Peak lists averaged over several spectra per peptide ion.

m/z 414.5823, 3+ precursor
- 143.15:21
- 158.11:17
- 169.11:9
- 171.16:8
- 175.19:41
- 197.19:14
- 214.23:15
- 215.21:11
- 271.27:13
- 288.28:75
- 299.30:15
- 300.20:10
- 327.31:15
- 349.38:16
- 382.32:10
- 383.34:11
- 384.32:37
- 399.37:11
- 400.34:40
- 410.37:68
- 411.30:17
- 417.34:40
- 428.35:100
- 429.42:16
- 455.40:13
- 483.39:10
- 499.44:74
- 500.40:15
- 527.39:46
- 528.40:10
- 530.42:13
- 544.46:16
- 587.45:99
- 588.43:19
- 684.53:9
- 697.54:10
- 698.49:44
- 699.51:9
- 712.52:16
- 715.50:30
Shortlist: {"RGLTVQGIEIR": "99%"}
Chemical formula: C53H96N18O16
Theoretical neutral mass: 1240.7252 Da
Cleavages seen: 9 of 10
Order not shown by the fragments: R1-G2
Fragment ions:
  175.19 y1
  288.28 y2
  417.34 y3
  530.42 y4
  587.45 y5
  715.50 y6
  214.23 b2
  327.31 b3
  428.35 b4
  527.39 b5
  712.52 b7
  271.27 y2-NH3
  197.19 b2-NH3
  410.37 b4-H2O
  299.30 a3
  400.34 y3-NH3 or a4
  429.42 b4 isotope
  528.40 b5 isotope
  588.43 y5 isotope

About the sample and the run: The sample was sourced from Zea mays. Fragmentation used: HCD. Low-resolution MS/MS; allow 0.5 m/z on fragment masses.